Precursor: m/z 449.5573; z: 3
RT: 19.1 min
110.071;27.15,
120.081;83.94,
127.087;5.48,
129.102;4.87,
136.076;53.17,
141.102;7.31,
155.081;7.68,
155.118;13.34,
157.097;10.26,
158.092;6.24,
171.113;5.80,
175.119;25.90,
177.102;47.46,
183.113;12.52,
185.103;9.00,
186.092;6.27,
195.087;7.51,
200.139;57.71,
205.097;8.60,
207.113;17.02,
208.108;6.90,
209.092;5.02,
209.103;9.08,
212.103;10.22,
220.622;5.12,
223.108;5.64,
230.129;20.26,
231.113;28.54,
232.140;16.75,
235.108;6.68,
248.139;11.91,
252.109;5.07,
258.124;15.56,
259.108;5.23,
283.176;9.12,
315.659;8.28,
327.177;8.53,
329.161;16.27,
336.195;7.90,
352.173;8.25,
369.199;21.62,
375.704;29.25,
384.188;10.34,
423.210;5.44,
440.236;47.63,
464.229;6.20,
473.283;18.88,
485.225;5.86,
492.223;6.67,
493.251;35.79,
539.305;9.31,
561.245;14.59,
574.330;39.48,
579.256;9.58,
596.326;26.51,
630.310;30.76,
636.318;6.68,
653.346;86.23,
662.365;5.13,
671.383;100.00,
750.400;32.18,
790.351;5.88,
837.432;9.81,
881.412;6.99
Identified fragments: 175.12 [y1 +R], 232.14 [y2 +G], 369.20 [y3 +H], 185.10 [y3++], 440.24 [y4 +A], 220.62 [y4++], 539.31 [y5 +V], 596.33 [y6 +G], 653.35 [y7 +G], 327.18 [y7++], 750.40 [y8 +P], 375.70 [y8++], 837.43 [y9 +S], 158.09 [y1-NH3], 352.17 [y3-NH3], 423.21 [y4-NH3], 636.32 [y7-NH3], 258.12 [b2-H2O], 259.11 [b2-NH3], 329.16 [b3-H2O], 492.22 [b4-H2O], 579.26 [b5-H2O], 790.35 [b8-H2O], 248.14 [a2], 127.09 [internal PG-CO], 129.10 [internal GV-CO], 155.08 [internal PG], 157.10 [internal GV], 171.11 [internal VA], 195.09 [internal HG], 207.11 [internal AY-CO], 209.10 [internal AH], 212.10 [internal PGG], 235.11 [internal AY], 110.07 [immonium H], 120.08 [immonium F], 136.08 [immonium Y]
Proposed sequence: QFAYSPGGVAHGR
Confidence: near certain
Not ruled out: none
Elemental formula: C60H87N19O17
Intensity explained: 56%
Bond coverage: 9 of 12
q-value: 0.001
Source protein: NADH dehydrogenase [ubiquinone] 1 beta subcomplex subunit 9 (O3P69_004004, A0AAW0UEG5)
Position in protein: 80-92
Organism: Scylla paramamosain
Neutral mass: 1345.650 Da
Order taken from the database: Q1-Y4

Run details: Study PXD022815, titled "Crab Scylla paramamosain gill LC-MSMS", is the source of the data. The sample material stems from Scylla paramamosain. enzyme=trypsin. Fragmentation was carried out by HCD, with Orbitrap Fusion Lumos as the instrument.